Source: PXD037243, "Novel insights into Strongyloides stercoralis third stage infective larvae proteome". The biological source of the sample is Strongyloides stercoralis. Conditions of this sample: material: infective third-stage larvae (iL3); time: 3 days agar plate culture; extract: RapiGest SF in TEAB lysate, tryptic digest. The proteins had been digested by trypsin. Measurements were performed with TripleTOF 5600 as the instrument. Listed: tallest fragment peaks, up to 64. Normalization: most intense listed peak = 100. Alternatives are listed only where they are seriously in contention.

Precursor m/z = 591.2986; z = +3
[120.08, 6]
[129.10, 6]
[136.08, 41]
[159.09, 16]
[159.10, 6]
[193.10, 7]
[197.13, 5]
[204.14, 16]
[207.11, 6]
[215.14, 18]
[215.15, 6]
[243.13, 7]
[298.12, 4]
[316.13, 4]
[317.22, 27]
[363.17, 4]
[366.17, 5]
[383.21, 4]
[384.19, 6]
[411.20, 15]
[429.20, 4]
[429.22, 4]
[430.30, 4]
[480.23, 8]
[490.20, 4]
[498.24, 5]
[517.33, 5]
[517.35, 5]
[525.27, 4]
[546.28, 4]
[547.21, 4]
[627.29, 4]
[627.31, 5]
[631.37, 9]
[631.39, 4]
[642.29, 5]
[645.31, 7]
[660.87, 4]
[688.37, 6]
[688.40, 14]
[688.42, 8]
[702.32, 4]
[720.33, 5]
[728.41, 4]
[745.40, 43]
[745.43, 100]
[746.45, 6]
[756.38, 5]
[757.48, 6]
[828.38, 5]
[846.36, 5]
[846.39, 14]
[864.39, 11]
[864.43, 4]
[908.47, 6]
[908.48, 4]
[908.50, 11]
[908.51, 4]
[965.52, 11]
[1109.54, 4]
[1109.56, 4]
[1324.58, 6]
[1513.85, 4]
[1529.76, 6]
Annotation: 745.43 y8; 136.08 imm Y; 317.22 y3; 215.14 a2; 204.14 y2; 159.09 imm W; 411.20 b3-18; 846.39 b8-18; 688.40 y7; 864.39 b8; 965.52 y10; 631.37 y6; 645.31 b5-18; 243.13 b2; 1324.58 b13-18; 1529.76 y15; 120.08 imm F; 129.10 y1-18; 517.33 y5; 498.24 b4-18; 756.38 y15-18^2; 720.33 b6; 702.32 b6-18; 430.30 y4; 546.28 y12-18^2; 908.48 y9; 1109.56 y12
Peptide: EIWSFGSGYGGNSILGK (0.99)
Modified residues: none
Precursor error: +9.2 ppm
Share of listed intensity explained: 62%
Protein match: Phosphoenolpyruvate carboxykinase [GTP] (A0A0K0EJZ6)
Protein positions: 261-277
Order taken from the database: E1-I2, W3-F5, G16-K17